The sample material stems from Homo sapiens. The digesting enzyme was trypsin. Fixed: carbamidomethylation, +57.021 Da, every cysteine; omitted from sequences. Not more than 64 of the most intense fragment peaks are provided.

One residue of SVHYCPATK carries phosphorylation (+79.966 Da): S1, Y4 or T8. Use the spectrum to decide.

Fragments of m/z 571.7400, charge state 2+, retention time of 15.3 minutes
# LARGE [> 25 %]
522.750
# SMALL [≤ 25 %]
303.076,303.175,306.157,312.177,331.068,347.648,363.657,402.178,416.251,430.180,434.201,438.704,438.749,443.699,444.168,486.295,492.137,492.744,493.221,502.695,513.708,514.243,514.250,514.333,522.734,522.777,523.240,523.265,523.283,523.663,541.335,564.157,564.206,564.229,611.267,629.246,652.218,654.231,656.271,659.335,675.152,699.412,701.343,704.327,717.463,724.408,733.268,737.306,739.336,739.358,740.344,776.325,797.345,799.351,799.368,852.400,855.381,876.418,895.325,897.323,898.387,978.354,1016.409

Compatible with y7^2 at 438.704, y6 at 739.336 and y7 at 876.418: S1. Not compatible: Y4. Localization to S1 is in line with y4 at 416.251, y7^2 at 438.704 and b7 at 895.325; localization to T8 is not. The site is S1: S[Phospho]VHYCPATK.

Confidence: firm
Ions assigned: b3-98 (306.157); b6-98^2 (363.657); y4 (416.251); y7^2 (438.704); p-98^2 (522.750); b5-98 (629.246); y6 (739.336); b7-98 (797.345); y7 (876.418); b7 (895.325); b8-98 (898.387); b8-18 (978.354)